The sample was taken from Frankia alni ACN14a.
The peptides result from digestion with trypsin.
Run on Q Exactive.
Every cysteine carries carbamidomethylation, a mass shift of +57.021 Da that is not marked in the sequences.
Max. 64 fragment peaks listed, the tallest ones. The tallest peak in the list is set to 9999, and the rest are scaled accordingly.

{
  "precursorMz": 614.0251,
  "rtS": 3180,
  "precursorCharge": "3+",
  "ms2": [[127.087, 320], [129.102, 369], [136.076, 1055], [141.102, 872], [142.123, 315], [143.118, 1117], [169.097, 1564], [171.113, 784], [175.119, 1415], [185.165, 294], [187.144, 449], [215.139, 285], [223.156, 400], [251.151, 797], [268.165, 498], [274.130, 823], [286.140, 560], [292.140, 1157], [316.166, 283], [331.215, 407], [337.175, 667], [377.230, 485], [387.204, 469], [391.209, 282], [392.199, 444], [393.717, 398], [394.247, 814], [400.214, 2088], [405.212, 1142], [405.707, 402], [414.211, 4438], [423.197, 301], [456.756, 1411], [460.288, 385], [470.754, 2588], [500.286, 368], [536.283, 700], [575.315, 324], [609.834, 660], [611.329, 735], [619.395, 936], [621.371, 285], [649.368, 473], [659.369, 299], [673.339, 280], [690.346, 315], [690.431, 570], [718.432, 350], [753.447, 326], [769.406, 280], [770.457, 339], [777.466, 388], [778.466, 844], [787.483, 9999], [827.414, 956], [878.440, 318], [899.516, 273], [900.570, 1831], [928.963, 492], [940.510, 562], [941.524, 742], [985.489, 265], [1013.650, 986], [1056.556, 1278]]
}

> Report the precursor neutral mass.
The calculation (m/z − 1.00728) × 3 returns 1839.053 Da.

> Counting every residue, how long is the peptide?
Number of residues: 17.

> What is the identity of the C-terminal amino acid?
R (arginine).

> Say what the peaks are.
175.119 is y1+ +R, 619.395 is y5+, 690.431 is y6+ +A, 787.483 is y7+ +P, 394.247 is y7++, 900.570 is y8+ +I, 1013.650 is y9+ +L, 718.432 is y13++, 292.140 is b3+ +GPH, 690.346 is b7+, 827.414 is b8+ +H, 414.211 is b8++, 940.510 is b9+ +L, 470.754 is b9++, 770.457 is y7-NH3+, 274.130 is b3-H2O+, 405.212 is b8-H2O++, 127.087 is a2+, 141.102 is internal PA-CO, 169.097 is internal PA, 223.156 is internal HL-CO, 251.151 is internal HL, 286.140 is internal PST, 316.166 is internal PAF, 387.204 is internal PAFA, 423.197 is internal PSTH, 500.286 is internal PAFAL, 536.283 is internal PSTHL, 649.368 is internal PSTHLI

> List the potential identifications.
GPHLPSTHLIPAFALLR (high)

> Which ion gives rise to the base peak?
mz=787.483; ion=y7+; description=the last 7 residues (PAFALLR), charge 1+

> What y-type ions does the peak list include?
y1, y5, y6, y7, y8, y9 and y13.

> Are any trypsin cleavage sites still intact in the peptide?
There are none.